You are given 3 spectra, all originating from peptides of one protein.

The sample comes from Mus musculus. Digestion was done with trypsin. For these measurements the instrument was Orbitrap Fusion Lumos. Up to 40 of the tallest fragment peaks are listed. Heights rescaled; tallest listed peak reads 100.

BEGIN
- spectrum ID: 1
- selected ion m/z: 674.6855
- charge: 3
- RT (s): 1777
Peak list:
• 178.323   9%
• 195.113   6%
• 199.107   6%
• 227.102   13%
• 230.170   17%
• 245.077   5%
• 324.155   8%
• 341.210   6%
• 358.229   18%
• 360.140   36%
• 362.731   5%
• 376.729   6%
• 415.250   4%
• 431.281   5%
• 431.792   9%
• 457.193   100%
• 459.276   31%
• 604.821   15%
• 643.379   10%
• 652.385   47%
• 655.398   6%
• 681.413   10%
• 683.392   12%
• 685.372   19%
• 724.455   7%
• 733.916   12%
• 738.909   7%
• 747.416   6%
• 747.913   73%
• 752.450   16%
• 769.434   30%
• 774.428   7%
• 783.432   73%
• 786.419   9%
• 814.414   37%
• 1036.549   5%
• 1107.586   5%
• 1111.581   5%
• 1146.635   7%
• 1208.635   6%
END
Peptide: [+229.1629]-QTPEEPPK[+229.1629]EAPPED
Match confidence: near certain
Peaks accounted for: internal PP 195.113; internal TP 199.107; internal PE 227.102; intact tag 230.170; y2-H2O 245.077; internal EPP 324.155; b1 358.229; y3 360.140; a2 431.281; y4 457.193; b2 459.276; y9++ 604.821; internal PK[+229.1629]EA 655.398; internal EPPK[+229.1629] 681.413; b8++ 683.392; b4 685.372; b9-H2O++ 738.909; b9++ 747.913; internal PPK[+229.1629]EA 752.450; b10-H2O++ 774.428; b10++ 783.432; a5 786.419; b5 814.414; y8 1111.581; y9 1208.635

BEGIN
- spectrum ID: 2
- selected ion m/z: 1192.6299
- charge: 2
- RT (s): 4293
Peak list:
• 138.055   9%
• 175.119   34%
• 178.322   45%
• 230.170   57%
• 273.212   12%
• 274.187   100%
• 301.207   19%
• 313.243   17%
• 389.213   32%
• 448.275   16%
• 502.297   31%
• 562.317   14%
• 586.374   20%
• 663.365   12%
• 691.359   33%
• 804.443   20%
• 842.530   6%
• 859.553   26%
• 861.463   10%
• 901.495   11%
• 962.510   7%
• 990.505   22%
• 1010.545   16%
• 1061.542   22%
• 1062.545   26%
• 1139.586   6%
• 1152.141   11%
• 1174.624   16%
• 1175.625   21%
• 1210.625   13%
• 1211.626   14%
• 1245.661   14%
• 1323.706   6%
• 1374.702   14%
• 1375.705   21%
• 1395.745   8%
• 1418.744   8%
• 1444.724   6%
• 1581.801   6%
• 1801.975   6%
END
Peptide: [+229.1629]-AFNELGEALAEC[+47.9847]K[+229.1629]LDVR
Match confidence: very likely
Peaks accounted for: y1 175.119; intact tag 230.170; a1 273.212; y2 274.187; b1 301.207; y3 389.213; b2 448.275; y4 502.297; b3 562.317; internal K[+229.1629]LD 586.374; a4 663.365; b4 691.359; b5 804.443; y5-NH3 842.530; y5 859.553; b6 861.463; a7 962.510; b7 990.505; y6 1010.545; b8 1061.542; b8 isotope 1062.545; y7 1139.586; b9 1174.624; b9 isotope 1175.625; y8 1210.625; y8 isotope 1211.626; b10 1245.661; y9 1323.706; b11 1374.702; b11 isotope 1375.705

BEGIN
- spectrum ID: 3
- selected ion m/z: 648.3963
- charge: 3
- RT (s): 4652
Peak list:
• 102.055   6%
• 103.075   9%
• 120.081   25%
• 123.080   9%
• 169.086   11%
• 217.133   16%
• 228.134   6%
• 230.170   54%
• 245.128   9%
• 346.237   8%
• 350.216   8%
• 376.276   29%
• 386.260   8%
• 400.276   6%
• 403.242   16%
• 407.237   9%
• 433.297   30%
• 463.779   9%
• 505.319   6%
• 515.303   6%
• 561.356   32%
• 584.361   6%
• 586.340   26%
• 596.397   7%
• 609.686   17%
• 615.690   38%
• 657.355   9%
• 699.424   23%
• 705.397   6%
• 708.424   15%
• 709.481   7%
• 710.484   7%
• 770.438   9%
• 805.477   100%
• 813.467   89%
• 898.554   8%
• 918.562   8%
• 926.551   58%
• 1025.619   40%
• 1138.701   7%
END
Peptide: [+229.1629]-VGEALNLVIPFQGK[+229.1629]
Match confidence: near certain
Peaks accounted for: imm E 102.055; imm F 120.081; internal PF-CO 217.133; internal LN 228.134; intact tag 230.170; internal PF 245.128; y1 376.276; b2 386.260; y5++ 403.242; y2 433.297; b3 515.303; y3 561.356; b4 586.340; b5 699.424; y4 708.424; y5 805.477; b6 813.467; a7 898.554; y6 918.562; b7 926.551; b8 1025.619; b9 1138.701

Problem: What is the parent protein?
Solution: Myosin-binding protein C, fast-type (Mybpc2, Q5XKE0).

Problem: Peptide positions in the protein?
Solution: QTPEEPPKEAPPED (25-38), VGEALNLVIPFQGK (849-862), AFNELGEALAECKLDVR (1117-1133).

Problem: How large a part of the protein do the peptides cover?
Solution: Of 1136 residues, they cover 45 (4%).